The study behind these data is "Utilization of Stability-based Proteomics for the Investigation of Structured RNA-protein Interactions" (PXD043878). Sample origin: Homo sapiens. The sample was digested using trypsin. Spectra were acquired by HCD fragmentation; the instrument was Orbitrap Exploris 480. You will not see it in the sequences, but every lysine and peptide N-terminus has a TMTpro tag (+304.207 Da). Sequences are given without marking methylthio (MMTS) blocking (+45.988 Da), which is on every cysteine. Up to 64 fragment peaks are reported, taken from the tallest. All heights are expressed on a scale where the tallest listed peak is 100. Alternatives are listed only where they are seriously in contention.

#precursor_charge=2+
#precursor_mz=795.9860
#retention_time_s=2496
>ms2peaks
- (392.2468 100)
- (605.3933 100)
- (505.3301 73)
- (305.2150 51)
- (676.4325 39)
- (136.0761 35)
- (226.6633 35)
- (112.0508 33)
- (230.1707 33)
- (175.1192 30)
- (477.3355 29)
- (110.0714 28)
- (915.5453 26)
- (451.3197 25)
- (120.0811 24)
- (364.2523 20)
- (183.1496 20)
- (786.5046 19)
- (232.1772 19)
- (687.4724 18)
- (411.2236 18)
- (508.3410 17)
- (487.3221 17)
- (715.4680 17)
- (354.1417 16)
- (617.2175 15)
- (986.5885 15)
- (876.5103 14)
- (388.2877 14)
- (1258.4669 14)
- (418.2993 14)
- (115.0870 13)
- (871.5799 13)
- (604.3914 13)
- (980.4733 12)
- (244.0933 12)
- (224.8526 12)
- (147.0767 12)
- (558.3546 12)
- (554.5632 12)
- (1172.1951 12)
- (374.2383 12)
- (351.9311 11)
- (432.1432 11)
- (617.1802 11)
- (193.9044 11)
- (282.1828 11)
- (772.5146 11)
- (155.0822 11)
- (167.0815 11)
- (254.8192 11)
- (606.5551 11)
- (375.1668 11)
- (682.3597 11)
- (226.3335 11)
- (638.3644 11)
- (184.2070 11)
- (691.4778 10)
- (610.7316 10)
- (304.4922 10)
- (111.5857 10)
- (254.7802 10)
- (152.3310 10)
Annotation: 282.18 internal PIA, 305.22 whole tag, 364.25 a1, 392.25 b1, 411.22 internal PIAE, 451.32 y1, 477.34 a2, 487.32 b2-H2O, 505.33 b2, 508.34 y2, 605.39 y3, 676.43 y4, 687.47 a4, 715.47 b4, 786.50 b5, 876.51 y6, 915.55 b6, 986.59 b7
Ranked matches:
1. SLPIAEAPGK, probability 0.99
Modifications: only the fixed ones; Formula: C60[13C]14H125N13[15N]4O20; Precursor mass error: -4.0 ppm; Bond coverage: 8 of 9; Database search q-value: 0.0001; Observed mass: 1589.957 Da; Termini: one end was not made by the enzyme